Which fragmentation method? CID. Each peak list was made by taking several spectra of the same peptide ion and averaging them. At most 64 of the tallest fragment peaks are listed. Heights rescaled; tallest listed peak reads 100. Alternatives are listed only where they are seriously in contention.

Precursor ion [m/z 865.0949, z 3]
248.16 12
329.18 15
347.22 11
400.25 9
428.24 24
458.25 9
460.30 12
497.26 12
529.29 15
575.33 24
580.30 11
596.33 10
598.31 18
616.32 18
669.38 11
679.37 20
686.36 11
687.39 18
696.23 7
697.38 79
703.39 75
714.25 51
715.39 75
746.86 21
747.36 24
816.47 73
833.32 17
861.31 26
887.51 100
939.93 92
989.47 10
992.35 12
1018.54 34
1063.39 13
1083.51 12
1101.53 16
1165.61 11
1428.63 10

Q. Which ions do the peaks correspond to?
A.
248.16 y2
347.22 y3
460.30 y4
575.33 y5
703.39 y6
816.47 y7
887.51 y8
1018.54 y9
1165.61 y10
746.86 y13++
939.93 y17++
989.47 y18++
1083.51 y20++
329.18 b4
428.24 b5
529.29 b6
616.32 b7
715.39 b8
1101.53 b12
1428.63 b15
686.36 y6-NH3
598.31 b7-H2O
697.38 b8-H2O
400.25 a5
687.39 a8
747.36 y13++ iso1

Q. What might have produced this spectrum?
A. GTGIVTSVPSDSPDDFMALQDLVTK (0.99)

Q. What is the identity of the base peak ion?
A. For m/z 887.51, the assignment is y8: the last 8 residues (ALQDLVTK), charge 1+.